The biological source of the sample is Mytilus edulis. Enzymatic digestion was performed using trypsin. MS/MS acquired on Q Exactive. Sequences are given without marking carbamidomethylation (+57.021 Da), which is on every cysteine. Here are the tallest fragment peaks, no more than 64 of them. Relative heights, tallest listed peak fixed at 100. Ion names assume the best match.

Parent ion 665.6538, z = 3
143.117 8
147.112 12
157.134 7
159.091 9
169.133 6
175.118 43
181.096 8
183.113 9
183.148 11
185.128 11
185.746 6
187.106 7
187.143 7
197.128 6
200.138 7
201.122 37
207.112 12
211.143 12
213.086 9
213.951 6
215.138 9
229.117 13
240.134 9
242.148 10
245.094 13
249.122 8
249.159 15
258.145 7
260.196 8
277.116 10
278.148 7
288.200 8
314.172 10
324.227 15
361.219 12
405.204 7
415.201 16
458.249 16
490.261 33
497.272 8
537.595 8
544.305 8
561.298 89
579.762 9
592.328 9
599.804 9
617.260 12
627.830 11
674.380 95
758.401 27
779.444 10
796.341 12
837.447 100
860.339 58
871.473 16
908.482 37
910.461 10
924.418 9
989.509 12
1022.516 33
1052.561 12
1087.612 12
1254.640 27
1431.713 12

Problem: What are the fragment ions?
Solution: 837.447 [y(7)] | 674.380 [y(6)] | 561.298 [y(5)] | 860.339 [b(8)] | 175.118 [y(1)] | 908.482 [y(8)] | 201.122 [int. DL-CO] | 1022.516 [y(9)] | 490.261 [y(4)] | 415.201 [b(4)] | 229.117 [int. DL] | 245.094 [b(2)] | 617.260 [b(6)] | 361.219 [y(3)] | 796.341 [b(8)-CH4SO] | 185.128 [int. LA] | 314.172 [int. LAE] | 240.134 [int. AVS-H2O] | 181.096 [b(2)-CH4SO] | 258.145 [int. AVS] | 157.134 [int. LA-CO] | 187.106 [int. VS]

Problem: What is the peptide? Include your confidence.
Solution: M(+15.99)PAVSDQDLNAYLAEVSR
Estimated confidence: 99%

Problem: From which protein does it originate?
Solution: PLXNA (MEDL_46096, A0A8S3TIR9), residues 1688 to 1705 (shared; other genes: 2).